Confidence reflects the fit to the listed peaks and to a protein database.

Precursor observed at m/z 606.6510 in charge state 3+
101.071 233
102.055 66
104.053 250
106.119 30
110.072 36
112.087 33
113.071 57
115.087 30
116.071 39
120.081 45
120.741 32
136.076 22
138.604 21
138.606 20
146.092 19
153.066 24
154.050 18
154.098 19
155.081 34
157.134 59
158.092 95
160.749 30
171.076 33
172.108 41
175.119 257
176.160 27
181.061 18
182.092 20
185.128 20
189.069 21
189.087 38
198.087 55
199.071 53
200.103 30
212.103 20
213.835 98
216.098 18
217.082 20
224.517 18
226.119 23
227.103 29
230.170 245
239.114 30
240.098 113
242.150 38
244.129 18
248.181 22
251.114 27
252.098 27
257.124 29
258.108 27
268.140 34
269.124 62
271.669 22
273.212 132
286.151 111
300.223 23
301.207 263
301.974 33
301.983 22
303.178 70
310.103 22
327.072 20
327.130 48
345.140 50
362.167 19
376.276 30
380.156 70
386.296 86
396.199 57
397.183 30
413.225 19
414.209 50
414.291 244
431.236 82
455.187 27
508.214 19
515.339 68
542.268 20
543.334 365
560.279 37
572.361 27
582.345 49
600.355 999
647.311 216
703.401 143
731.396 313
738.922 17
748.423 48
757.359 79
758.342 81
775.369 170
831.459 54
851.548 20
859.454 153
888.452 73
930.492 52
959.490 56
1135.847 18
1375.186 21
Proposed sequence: [+229.1629]-ALEGMQAIQSEQQR - very strong, 99%
Mods: a TMT 6/10/11-plex tag on the N-terminus
Molecular formula: C72[13C]4H129N22[15N]O26S
Share of listed intensity explained: 80%
Bond coverage: 13 of 13
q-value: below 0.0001
Order taken from the database: none
What each peak is: b4 (600.36), b3 (543.33), b5 (731.40), b1 (301.21), y1 (175.12), Imm-M (104.05), intact tag (230.17), b2 (414.29), Imm-Q (101.07), y5 (647.31), y6 (775.37), b6 (859.45), a5 (703.40), a1 (273.21), internal-EQ-H2O (240.10), y2-NH3 (286.15), y1-NH3 (158.09), a2 (386.30), y3 (431.24), y6-NH3 (758.34), y6-H2O (757.36), y7 (888.45), y2 (303.18), a3 (515.34), Imm-E (102.06), internal-AI-CO (157.13), y8 (959.49), internal-QS-H2O (198.09), a6 (831.46), internal-SE-H2O (199.07), b7 (930.49), y3-NH3 (414.21), internal-QSE (345.14), b4-H2O (582.35), internal-QSE-H2O (327.13), internal-QA-CO (172.11), internal-IQ (242.15), internal-SE-CO (189.09), y4 (560.28), Imm-R-NH3 (112.09), internal-QA (200.10), internal-QQ (257.12), a4 (572.36), internal-EQ (258.11), internal-GM (189.07), internal-SE (217.08), y4-H2O (542.27), internal-AI (185.13), y3-H2O (413.23), internal-QS (216.10)

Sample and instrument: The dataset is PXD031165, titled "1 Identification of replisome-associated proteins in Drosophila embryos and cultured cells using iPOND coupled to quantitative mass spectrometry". Source organism: Drosophila melanogaster. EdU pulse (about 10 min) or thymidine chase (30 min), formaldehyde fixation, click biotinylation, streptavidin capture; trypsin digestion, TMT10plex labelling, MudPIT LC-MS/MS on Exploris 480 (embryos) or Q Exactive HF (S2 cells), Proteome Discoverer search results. Digestion enzyme: trypsin. Frag. method: HCD.